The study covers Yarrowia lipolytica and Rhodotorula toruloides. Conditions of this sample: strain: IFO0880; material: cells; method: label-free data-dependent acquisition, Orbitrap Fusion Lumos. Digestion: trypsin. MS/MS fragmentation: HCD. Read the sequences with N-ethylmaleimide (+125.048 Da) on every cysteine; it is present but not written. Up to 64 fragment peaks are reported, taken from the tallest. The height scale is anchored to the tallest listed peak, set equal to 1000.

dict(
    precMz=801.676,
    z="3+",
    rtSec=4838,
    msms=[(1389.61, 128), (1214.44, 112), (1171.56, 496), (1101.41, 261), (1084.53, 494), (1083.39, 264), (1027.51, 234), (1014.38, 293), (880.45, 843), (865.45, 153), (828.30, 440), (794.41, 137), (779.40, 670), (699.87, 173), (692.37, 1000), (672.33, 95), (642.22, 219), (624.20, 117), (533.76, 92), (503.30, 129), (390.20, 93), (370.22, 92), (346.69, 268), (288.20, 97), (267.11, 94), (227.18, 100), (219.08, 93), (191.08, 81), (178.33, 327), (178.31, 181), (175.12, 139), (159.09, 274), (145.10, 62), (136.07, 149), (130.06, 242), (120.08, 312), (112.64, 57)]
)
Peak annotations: 175.12 (y1 +R), 692.37 (y6), 346.69 (y6 2+), 779.40 (y7 +S), 390.20 (y7 2+), 880.45 (y8 +T), 1027.51 (y9 +F), 1084.53 (y10 +G), 1171.56 (y11 +S), 267.11 (b2 +EH), 642.22 (b5 +DEM), 828.30 (b6 +W), 1014.38 (b7 +W), 1101.41 (b8 +S), 533.76 (y10-H2O 2+), 624.20 (b5-H2O), 1083.39 (b8-H2O), 1214.44 (b9-H2O), 191.08 (internal-SM-CO), 219.08 (internal-SM), 120.08 (imm(F)), 136.07 (imm(Y)), 159.09 (imm(W))
Call: EHDEMWWSMSGFTSPGTVYR (0.99)
Modifications: none | Elemental formula: C107H147N27O33S2 | Theoretical neutral mass: 2402.0096 Da | Backbone bonds with an ion: 12 of 19 | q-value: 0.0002